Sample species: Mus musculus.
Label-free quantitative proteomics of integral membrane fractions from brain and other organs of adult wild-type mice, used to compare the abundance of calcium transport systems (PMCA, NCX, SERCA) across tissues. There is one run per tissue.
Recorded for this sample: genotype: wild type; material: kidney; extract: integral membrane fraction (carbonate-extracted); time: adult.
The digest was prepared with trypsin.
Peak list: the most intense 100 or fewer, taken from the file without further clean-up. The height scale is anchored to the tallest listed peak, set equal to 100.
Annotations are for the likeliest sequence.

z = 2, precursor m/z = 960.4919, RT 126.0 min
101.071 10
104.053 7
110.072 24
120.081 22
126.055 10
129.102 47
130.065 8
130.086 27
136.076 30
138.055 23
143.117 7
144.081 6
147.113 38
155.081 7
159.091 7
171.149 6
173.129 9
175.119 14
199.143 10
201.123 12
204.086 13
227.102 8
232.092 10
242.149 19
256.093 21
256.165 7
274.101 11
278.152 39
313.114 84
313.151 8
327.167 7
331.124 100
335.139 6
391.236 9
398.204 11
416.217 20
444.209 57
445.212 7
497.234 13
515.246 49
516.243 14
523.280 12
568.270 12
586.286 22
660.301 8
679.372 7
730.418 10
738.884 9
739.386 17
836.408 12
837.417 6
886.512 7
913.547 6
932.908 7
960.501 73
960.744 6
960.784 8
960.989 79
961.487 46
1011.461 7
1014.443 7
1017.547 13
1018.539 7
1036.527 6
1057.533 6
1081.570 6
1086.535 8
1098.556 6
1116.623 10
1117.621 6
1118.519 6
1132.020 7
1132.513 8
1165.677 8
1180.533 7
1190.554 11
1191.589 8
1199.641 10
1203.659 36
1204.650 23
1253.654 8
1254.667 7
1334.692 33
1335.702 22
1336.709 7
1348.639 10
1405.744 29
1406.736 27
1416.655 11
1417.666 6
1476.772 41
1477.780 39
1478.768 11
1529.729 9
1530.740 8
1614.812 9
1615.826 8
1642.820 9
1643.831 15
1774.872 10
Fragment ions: 147.113 [y1], 278.152 [y2], 391.236 [y3], 730.418 [y6], 886.512 [y7], 1017.547 [y8], 1116.623 [y9], 1203.659 [y10], 1334.692 [y11], 1405.744 [y12], 1476.772 [y13], 738.884 [y13(2+)], 274.101 [b3], 331.124 [b4], 444.209 [b5], 515.246 [b6], 586.286 [b7], 1190.554 [b12], 1416.655 [b14], 1529.729 [b15], 1642.820 [b16], 129.102 [y1-H2O], 130.086 [y1-NH3], 256.093 [b3-H2O], 313.114 [b4-H2O], 497.234 [b6-H2O], 568.270 [b7-H2O], 227.102 [int. PE], 242.149 [int. GIA], 256.165 [int. IAA], 104.053 [immonium M], 445.212 [b5 isotope], 1117.621 [y9 isotope], 1335.702 [y11 isotope], 1336.709 [y11 2nd isotope], 1406.736 [y12 isotope], 1417.666 [b14 isotope], 1477.780 [y13 isotope], 1530.740 [b15 isotope], 1643.831 [b16 isotope]
Possible identities:
  (fo)-SGTGIAAMSVMRPELIMK - probable, 90%
Modified residues: formylation on the N-terminus | Molecular formula: C81H142N22O25S3 | Mass error: +0.7 ppm | Explained intensity: 55% | Source protein: V-type proton ATPase 16 kDa proteolipid subunit c (Atp6v0c, P63082) | Residues: 37-54 | Neutral mass: 1918.969 Da | Order not fixed by the main ion series: S1-T3, P13-E14